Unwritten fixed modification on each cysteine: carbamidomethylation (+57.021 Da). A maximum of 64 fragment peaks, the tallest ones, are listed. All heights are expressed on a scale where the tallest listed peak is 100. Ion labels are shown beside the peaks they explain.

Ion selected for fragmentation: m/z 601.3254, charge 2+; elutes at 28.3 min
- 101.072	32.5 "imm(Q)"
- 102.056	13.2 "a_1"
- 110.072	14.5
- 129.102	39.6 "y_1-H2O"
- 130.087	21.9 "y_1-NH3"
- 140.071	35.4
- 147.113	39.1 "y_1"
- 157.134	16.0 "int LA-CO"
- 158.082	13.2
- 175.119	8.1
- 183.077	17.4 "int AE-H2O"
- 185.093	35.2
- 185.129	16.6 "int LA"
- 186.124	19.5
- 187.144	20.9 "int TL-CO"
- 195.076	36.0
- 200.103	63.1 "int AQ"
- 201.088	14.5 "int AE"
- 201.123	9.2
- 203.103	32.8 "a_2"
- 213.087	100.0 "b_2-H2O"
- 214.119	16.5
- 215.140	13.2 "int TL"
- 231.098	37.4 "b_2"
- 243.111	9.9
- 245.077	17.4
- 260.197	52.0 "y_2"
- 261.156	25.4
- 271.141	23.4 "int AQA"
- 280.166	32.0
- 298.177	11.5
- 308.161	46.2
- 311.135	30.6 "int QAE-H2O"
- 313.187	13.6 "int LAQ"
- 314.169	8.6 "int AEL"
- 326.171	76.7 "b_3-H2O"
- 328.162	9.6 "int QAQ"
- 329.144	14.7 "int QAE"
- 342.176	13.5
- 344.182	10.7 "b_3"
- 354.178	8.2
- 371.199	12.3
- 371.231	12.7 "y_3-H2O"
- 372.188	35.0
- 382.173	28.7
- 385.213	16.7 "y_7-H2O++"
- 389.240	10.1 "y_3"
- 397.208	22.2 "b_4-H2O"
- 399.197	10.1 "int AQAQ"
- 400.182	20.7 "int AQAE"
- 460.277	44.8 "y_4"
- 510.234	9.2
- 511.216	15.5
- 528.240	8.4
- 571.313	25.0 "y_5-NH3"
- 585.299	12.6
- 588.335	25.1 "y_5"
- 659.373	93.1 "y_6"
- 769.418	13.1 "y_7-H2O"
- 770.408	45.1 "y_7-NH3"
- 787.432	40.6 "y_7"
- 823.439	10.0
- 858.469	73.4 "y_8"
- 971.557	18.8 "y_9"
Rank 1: ETLAQAQAELK (confident, 99%)
Calculated monoisotopic mass: 1200.6350 Da
Backbone bonds with an ion: 9 of 10
Protein's organism: Homo sapiens
Stretches of unproven order: E1-T2

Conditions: Species sampled: Homo sapiens. The sample: material: ejaculated spermatozoa. Protein digestion was performed with trypsin. Fragmentation was carried out by HCD.